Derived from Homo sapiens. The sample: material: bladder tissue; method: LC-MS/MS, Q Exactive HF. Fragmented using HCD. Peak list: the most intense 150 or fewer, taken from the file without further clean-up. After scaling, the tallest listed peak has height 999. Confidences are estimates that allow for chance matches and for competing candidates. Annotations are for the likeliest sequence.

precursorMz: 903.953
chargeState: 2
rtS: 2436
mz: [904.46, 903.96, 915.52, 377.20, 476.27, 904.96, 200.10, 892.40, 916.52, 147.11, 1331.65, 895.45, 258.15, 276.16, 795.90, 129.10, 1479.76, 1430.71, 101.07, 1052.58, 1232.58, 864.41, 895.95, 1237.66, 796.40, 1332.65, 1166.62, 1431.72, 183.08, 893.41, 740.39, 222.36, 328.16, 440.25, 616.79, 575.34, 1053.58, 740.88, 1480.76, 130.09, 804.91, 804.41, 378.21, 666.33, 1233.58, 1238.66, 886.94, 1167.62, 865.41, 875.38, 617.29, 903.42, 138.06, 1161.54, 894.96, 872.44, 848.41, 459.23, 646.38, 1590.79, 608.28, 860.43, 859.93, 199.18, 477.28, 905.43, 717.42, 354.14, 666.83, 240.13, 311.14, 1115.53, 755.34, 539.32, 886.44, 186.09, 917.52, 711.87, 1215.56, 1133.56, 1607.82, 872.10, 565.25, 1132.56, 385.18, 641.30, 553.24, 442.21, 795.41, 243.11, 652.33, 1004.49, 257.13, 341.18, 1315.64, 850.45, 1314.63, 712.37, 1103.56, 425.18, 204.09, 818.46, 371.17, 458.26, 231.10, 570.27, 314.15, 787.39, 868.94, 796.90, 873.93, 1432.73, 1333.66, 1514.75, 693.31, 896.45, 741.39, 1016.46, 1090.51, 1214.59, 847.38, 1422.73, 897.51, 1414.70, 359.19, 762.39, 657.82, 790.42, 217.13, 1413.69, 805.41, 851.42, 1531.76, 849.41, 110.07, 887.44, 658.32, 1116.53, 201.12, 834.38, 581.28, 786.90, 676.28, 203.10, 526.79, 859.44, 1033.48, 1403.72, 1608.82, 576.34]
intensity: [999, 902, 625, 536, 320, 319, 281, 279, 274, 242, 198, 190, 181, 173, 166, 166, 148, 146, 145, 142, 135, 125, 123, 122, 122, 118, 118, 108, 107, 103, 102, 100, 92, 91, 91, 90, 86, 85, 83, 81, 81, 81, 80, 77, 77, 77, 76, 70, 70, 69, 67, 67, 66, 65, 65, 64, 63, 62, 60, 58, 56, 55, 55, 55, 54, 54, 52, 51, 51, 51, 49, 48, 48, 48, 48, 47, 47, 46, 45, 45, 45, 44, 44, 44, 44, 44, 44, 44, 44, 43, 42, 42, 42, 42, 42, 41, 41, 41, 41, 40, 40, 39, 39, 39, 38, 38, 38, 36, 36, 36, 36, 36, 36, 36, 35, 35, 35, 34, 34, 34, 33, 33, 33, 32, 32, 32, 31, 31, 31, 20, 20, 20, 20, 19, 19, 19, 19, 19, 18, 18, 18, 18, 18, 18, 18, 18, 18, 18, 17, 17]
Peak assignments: 147.11 = y1, 276.16 = y2, 377.20 = y3, 476.27 = y4, 575.34 = y5, 646.38 = y6, 717.42 = y7, 818.46 = y8, 915.52 = y9, 458.26 = y9++, 1052.58 = y10, 526.79 = y10++, 1166.62 = y11, 1237.66 = y12, 1422.73 = y14, 711.87 = y14++, 1479.76 = y15, 740.39 = y15++, 1607.82 = y16, 804.41 = y16++, 200.10 = b2, 328.16 = b3, 385.18 = b4, 442.21 = b5, 570.27 = b6, 641.30 = b7, 755.34 = b8, 892.40 = b9, 1090.51 = b11, 1161.54 = b12, 581.28 = b12++, 1232.58 = b13, 616.79 = b13++, 1331.65 = b14, 666.33 = b14++, 1430.71 = b15, 1531.76 = b16, 129.10 = y1-H2O, 130.09 = y1-NH3, 258.15 = y2-H2O, 359.19 = y3-H2O, 897.51 = y9-H2O, 1590.79 = y16-NH3, 795.41 = y16-H2O++, 795.90 = y16-NH3++, 859.44 = y17-H2O++, 859.93 = y17-NH3++, 183.08 = b2-NH3, 311.14 = b3-NH3, 425.18 = b5-NH3, 553.24 = b6-NH3, 875.38 = b9-NH3, 1215.56 = b13-NH3, 608.28 = b13-NH3++, 1314.63 = b14-NH3, 657.82 = b14-NH3++, 1413.69 = b15-NH3, 1514.75 = b16-NH3, 864.41 = a9, 894.96 = p-H2O++, 895.45 = p-NH3++, 903.96 = p++, 186.09 = internal-QG, 201.12 = internal-VT, 203.10 = internal-TE-CO, 231.10 = internal-TE, 243.11 = internal-QGG, 257.13 = internal-QQ, 314.15 = internal-QQG, 341.18 = internal-PTAA, 371.17 = internal-QQGG, 440.25 = internal-PTAAV, 539.32 = internal-PTAAVV, 101.07 = Q immonium, 110.07 = H immonium, 378.21 = y3 isotope, 477.28 = y4 isotope, 576.34 = y5 isotope, 617.29 = b13++ isotope, 658.32 = b14-NH3++ isotope, 666.83 = b14++ isotope, 712.37 = y14++ isotope, 740.88 = y15++ isotope, 741.39 = y15++ 2nd isotope, 796.40 = y16-NH3++ isotope, 796.90 = y16-NH3++ 2nd isotope, 804.91 = y16++ isotope, 805.41 = y16++ 2nd isotope, 860.43 = y17-NH3++ isotope, 865.41 = a9 isotope, 893.41 = b9 isotope, 895.95 = p-NH3++ isotope, 896.45 = p-NH3++ 2nd isotope, 904.46 = p++ isotope, 904.96 = p++ 2nd isotope, 916.52 = y9 isotope, 917.52 = y9 2nd isotope, 1053.58 = y10 isotope, 1167.62 = y11 isotope, 1233.58 = b13 isotope, 1238.66 = y12 isotope, 1315.64 = b14-NH3 isotope, 1332.65 = b14 isotope, 1333.66 = b14 2nd isotope, 1414.70 = b15-NH3 isotope, 1431.72 = b15 isotope, 1432.73 = b15 2nd isotope, 1480.76 = y15 isotope, 1608.82 = y16 isotope
Leading candidate: AQQGGQANHPTAAVVTEK
Est. probability: 90%
Other possibilities: -
Molecular formula: C75H123N25O27; Theoretical neutral mass: 1805.9020 Da; Intensity explained: 87%; Bond coverage: 16 of 17; Species: Homo sapiens; Neutral mass: 1805.891 Da